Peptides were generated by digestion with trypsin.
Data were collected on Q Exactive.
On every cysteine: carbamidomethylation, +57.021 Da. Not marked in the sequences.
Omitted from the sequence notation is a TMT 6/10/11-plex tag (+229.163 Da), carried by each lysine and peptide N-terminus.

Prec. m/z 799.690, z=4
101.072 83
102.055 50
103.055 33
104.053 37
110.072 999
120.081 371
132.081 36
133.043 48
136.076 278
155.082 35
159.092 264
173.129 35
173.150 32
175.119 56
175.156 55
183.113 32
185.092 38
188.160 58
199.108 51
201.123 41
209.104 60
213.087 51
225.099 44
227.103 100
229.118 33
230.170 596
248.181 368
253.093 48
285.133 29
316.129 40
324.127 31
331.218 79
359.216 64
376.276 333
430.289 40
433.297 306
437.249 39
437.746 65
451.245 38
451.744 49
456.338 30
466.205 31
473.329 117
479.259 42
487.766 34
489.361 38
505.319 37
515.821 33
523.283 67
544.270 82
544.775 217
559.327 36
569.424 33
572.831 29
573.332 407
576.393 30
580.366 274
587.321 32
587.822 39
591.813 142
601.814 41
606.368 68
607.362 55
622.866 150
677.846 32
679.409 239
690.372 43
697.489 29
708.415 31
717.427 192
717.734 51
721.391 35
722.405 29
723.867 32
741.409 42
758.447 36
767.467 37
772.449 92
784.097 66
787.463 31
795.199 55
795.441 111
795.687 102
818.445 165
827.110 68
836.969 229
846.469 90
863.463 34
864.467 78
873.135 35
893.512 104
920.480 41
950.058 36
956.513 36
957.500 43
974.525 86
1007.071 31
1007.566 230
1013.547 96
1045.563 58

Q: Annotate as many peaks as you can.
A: [(376.28, "y1 +K"), (433.30, "y2 +G"), (580.37, "y3 +F"), (717.43, "y4 +H"), (359.22, "y4^2"), (846.47, "y5 +E"), (974.53, "y6 +Q"), (487.77, "y6^2"), (1045.56, "y7 +A"), (523.28, "y7^2"), (591.81, "y8^2 +H"), (331.22, "b1 +T"), (430.29, "b2 +V"), (515.82, "b6^2"), (573.33, "b7^2 +D"), (622.87, "b8^2 +V"), (679.41, "b9^2 +I"), (772.45, "b10^2 +W"), (836.97, "b11^2 +E"), (893.51, "b12^2 +L"), (950.06, "b13^2 +L"), (1007.57, "b14^2 +N[Deamidated]"), (717.73, "b15^3 +H"), (741.41, "b16^3 +A"), (784.10, "b17^3 +Q"), (827.11, "b18^3 +E"), (956.51, "y6-H2O"), (957.50, "y6-NH3"), (795.44, "p-NH3^4"), (201.12, "int(LN[Deamidated]-CO)"), (209.10, "int(HA)"), (225.10, "int(N[Deamidated]H-CO)"), (229.12, "int(LN[Deamidated])"), (253.09, "int(N[Deamidated]H)"), (285.13, "int(HF)"), (316.13, "int(WE)"), (324.13, "int(N[Deamidated]HA)"), (466.21, "int(HAQE)"), (479.26, "int(LLN[Deamidated]H)"), (101.07, "Q immonium"), (102.06, "E immonium"), (110.07, "H immonium"), (120.08, "F immonium"), (159.09, "W immonium"), (230.17, "cleaved tag"), (795.69, "p-NH3^4 iso1")]

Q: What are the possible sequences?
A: TVGGKEDVIWELLN[Deamidated]HAQEHFGK (fairly confident, 90%); alternatively TVGGKEDVIWELLNHAQEHFGK picked at isotope +1 (doubtful, 5%)
The 1 Da shift has two readings: isotope or deamidation.

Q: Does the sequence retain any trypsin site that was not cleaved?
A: The count is 1, after K5.

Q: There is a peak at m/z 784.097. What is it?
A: Identity of m/z 784.097: b17^3 - the first 17 residues (TVGGKEDVIWELLNHAQ), charge 3+.